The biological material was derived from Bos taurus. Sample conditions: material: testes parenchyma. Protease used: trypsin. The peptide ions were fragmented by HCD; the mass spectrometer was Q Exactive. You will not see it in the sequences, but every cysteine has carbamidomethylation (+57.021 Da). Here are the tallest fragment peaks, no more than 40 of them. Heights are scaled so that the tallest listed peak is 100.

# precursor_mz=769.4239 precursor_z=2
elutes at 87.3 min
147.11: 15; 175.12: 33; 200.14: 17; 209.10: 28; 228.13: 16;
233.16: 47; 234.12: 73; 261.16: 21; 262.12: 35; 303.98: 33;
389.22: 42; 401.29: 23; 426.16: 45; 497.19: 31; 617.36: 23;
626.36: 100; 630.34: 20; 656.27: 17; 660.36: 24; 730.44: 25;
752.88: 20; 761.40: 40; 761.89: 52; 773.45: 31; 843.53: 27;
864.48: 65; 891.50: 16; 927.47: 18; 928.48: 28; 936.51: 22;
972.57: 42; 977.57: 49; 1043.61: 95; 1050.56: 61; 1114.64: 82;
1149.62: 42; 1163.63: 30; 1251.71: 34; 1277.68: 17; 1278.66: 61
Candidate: FIQVNYLESGIVR
Match confidence: 99%
Modifications: none
Formula: C71H112N18O20
Bonds covered: 7 of 12
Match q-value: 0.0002
From protein: Myosin IXB (MYO9B, E1BNV7)
Position in protein: 303-315
Residues whose order the peaks leave open: F1-I2, E8-V12
Identified fragments: 175.12 -> y1, 233.16 -> a2, 261.16 -> b2, 389.22 -> b3, 630.34 -> y11-H2O²⁺, 660.36 -> y6, 773.45 -> y7, 936.51 -> y8, 1050.56 -> y9, 1149.62 -> y10, 1277.68 -> y11